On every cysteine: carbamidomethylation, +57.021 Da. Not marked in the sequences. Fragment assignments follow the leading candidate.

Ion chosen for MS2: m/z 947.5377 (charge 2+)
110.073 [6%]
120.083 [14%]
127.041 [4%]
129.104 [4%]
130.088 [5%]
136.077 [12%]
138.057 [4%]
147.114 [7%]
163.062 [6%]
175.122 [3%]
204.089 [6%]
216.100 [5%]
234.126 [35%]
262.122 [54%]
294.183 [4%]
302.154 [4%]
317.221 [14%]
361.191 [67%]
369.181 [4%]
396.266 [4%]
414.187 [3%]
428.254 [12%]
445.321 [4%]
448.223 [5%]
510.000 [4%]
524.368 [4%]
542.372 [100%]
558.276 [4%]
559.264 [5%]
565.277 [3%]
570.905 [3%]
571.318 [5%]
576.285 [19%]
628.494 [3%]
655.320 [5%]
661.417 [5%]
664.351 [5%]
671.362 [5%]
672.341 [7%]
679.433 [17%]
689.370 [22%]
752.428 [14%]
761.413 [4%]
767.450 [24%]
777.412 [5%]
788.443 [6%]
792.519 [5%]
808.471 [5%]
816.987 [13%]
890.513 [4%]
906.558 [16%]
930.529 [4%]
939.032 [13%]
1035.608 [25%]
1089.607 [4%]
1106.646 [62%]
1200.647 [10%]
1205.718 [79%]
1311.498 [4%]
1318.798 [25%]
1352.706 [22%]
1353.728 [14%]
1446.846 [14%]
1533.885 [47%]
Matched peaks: 147.114 is y1 | 317.221 is y3 | 445.321 is y4 | 542.372 is y5 | 679.433 is y6 | 792.519 is y7 | 906.558 is y8 | 1035.608 is y9 | 1106.646 is y10 | 1205.718 is y11 | 1318.798 is y12 | 1446.846 is y13 | 1533.885 is y14 | 767.450 is y14^2+ | 816.987 is y15^2+ | 890.513 is y16^2+ | 262.122 is b2 | 361.191 is b3 | 448.223 is b4 | 576.285 is b5 | 689.370 is b6 | 788.443 is b7 | 1352.706 is b12 | 129.104 is y1-H2O | 130.088 is y1-NH3 | 1089.607 is y10-NH3 | 808.471 is y15-NH3^2+ | 558.276 is b5-H2O | 559.264 is b5-NH3 | 671.362 is b6-H2O | 672.341 is b6-NH3 | 234.126 is a2 | 939.032 is precursor-NH3^2+ | 216.100 is internal-SQ | 396.266 is internal-PKGL | 428.254 is internal-VSQI | 110.073 is imm H | 120.083 is imm F
Sequences that fit:
- NFVSQIVAENLHPKGLK: 99%
Chemical formula: C86H140N24O24 | Calculated monoisotopic mass: 1893.0472 Da | Share of listed intensity explained: 84% | Protein's organism: Homo sapiens | Precursor neutral mass: 1893.061 Da

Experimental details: The sample derives from Homo sapiens. Proteins were digested with trypsin. Tandem mass spectra were obtained by HCD.